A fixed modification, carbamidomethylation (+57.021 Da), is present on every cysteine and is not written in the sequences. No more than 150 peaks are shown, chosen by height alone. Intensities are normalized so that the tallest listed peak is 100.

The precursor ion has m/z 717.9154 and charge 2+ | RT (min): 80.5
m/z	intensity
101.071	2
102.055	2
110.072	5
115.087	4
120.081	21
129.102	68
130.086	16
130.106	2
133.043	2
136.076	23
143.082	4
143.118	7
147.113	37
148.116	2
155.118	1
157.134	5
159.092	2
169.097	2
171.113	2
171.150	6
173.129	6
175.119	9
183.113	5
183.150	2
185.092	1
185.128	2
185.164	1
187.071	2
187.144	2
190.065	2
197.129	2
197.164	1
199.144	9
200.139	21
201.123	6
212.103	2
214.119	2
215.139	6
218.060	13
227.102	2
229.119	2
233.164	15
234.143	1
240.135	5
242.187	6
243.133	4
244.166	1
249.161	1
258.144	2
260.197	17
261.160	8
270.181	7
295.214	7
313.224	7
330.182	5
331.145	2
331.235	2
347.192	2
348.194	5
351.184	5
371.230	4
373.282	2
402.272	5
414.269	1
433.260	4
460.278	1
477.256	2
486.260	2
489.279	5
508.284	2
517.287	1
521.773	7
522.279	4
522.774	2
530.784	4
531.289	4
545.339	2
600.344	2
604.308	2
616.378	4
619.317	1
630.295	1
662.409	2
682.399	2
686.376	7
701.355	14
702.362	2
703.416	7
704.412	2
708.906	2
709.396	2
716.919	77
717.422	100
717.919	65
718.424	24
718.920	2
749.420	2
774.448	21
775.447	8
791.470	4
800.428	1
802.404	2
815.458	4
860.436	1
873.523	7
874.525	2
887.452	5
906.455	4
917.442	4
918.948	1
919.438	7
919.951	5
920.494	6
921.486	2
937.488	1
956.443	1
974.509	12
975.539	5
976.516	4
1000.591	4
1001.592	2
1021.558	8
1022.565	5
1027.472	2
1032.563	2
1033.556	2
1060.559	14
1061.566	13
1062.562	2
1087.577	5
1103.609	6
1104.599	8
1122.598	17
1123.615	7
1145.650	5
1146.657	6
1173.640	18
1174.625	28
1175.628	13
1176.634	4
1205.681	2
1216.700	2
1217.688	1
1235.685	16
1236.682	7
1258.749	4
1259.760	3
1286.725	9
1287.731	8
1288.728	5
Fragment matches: 147.113 -> y1, 260.197 -> y2, 331.235 -> y3, 402.272 -> y4, 791.470 -> y7, 920.494 -> y8, 1021.558 -> y9, 1122.598 -> y10, 1235.685 -> y11, 682.399 -> y12^2+, 200.139 -> b2, 313.224 -> b3, 414.269 -> b4, 517.287 -> b9^2+, 1104.599 -> b10, 129.102 -> y1-H2O, 130.086 -> y1-NH3, 242.187 -> y2-H2O, 774.448 -> y7-NH3, 1217.688 -> y11-H2O, 183.113 -> b2-NH3, 295.214 -> b3-H2O, 508.284 -> b9-H2O^2+, 1087.577 -> b10-NH3, 708.906 -> precursor-H2O^2+, 709.396 -> precursor-NH3^2+, 717.919 -> precursor^2+, 102.055 -> imm E, 120.081 -> imm F, 130.106 -> y1-H2O isotope, 148.116 -> y1 isotope, 718.424 -> precursor^2+ isotope, 718.920 -> precursor^2+ 2nd isotope, 775.447 -> y7-NH3 isotope, 1022.565 -> y9 isotope, 1236.682 -> y11 isotope
Leading candidate: AKLTTEEFIAAIK, 99%
Molecular formula: C66H111N15O20; Calculated mass: 1433.8130 Da; Backbone bonds with an ion: 10 of 12; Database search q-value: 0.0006; Order not fixed by the main ion series: E7-I9

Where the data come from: Proteolytic enzyme: trypsin.